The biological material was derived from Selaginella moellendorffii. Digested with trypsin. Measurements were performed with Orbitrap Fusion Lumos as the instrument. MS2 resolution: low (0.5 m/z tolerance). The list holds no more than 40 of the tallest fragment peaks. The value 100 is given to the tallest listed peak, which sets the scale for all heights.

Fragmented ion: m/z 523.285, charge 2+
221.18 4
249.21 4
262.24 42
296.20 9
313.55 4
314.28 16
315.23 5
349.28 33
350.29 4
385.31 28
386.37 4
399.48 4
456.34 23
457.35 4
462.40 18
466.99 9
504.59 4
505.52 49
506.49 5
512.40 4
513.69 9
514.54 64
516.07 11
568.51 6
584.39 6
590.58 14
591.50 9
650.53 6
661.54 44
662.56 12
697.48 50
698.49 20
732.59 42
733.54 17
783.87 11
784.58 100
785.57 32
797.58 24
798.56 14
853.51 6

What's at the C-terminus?
R, that is, arginine.

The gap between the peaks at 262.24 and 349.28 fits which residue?
Measured gap 87.04 versus residue mass 87.03: a match to serine (S).

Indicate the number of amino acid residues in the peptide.
The peptide has 10 residues.

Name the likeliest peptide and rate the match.
1) [Acetyl]-ATVAAQISSR (99%)

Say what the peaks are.
262.24 y2+, 349.28 y3+, 462.40 y4+, 590.58 y5+, 661.54 y6+, 732.59 y7+, 466.99 y9++, 314.28 b3+, 385.31 b4+, 456.34 b5+, 584.39 b6+, 697.48 b7+, 784.58 b8+, 296.20 b3-H2O+, 853.51 b9-H2O+, 514.54 precursor-H2O++, 350.29 y3+ M+1, 386.37 b4+ M+1, 457.35 b5+ M+1, 662.56 y6+ M+1, 698.49 b7+ M+1, 733.54 y7+ M+1, 785.57 b8+ M+1